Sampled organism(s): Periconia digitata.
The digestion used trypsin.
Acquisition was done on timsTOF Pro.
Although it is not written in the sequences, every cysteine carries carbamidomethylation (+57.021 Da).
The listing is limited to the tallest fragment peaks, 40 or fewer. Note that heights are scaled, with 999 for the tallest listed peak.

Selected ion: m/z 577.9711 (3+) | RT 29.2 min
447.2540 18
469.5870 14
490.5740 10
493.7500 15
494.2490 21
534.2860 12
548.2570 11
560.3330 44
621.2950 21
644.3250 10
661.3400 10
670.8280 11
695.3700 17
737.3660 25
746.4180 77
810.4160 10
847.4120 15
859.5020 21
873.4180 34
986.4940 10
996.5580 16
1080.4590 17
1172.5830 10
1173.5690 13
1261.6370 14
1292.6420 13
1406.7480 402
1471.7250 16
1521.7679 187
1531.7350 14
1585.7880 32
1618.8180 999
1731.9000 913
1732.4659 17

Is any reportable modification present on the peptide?
No reportable modification.

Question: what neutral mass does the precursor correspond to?
Computed: 1730.891 Da. Method: (m/z − 1.00728) × 3.

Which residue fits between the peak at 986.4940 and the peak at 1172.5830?
The gap amounts to 186.0890; the matching residue is tryptophan (W) at residue mass 186.0793.

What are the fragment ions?
447.2540: y4
560.3330: y5 +L
746.4180: y6 +W
859.5020: y7 +L
996.5580: y8 +H
1406.7480: y12
469.5870: y12^3+
1521.7679: y13 +D
1618.8180: y14 +P
873.4180: b8
986.4940: b9 +L
493.7500: b9^2+
1172.5830: b10 +W
1585.7880: b14
695.3700: y12-17^2+
1731.9000: prec
548.2570: internal PQNAH
661.3400: internal PQNAHL

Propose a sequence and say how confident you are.
IPDPQNAHLWLSVNK
Confidence: 99%